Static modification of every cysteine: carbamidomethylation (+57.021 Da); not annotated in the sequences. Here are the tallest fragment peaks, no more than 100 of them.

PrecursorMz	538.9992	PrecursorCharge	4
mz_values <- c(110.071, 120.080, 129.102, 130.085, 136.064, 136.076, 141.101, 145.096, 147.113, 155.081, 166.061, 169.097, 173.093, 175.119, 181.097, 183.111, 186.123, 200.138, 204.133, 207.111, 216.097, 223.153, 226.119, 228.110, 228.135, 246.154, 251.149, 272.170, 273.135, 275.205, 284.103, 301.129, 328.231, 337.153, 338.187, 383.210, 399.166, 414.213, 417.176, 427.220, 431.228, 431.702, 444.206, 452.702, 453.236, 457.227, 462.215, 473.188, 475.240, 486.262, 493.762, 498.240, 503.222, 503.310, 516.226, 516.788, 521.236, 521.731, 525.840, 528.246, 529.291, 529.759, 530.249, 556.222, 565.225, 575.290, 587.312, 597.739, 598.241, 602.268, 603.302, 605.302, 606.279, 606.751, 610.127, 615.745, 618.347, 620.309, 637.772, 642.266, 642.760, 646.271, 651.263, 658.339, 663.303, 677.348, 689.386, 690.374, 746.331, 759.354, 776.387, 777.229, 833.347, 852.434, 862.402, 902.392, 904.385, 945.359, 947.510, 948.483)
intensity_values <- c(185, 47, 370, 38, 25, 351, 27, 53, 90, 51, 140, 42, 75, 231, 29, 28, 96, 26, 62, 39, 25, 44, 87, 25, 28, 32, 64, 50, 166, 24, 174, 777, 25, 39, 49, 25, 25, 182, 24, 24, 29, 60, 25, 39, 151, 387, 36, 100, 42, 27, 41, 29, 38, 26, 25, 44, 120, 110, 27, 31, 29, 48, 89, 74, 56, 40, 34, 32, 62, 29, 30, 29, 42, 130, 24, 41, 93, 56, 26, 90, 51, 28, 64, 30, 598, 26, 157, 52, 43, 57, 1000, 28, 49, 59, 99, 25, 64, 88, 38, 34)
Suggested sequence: YREDHEDPSTAYADEVKK
ID confidence: very high
Formula: C92H137N25O35
Precursor mass error: -1.5 ppm
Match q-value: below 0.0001
Protein's organism: Mus musculus
Measured neutral mass: 2151.968 Da
Order not shown by the fragments: Y1-D7, P8-S9, E15-V16
Annotation: y1-H2O 129.102 | immonium Y 136.076 | immonium H 110.071 | y6 689.386 | y8-H2O++ 453.236 | b10-H2O++ 606.751 | b7++ 473.188 | y5 618.347 | b11-H2O++ 642.266 | y1 147.113 | b7 945.359 | b9-H2O++ 556.222 | b11++ 651.263 | y7 852.434 | b9++ 565.225 | b11-NH3++ 642.760 | b10++ 615.745 | y1-NH3 130.085 | y4 503.310 | y2 275.205

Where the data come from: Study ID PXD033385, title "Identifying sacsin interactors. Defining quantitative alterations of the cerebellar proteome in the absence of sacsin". Species listed for the study: Homo sapiens and Mus musculus. Mouse cerebellum lysed in 8 M urea, in-solution trypsin digestion, label-free nLC-ESI-MS/MS on Orbitrap Exploris 480; sacsin immunoprecipitation eluates from differentiated SH-SY5Y cells analysed on Q Exactive HF. The digesting enzyme was trypsin. The spectra were recorded with HCD fragmentation.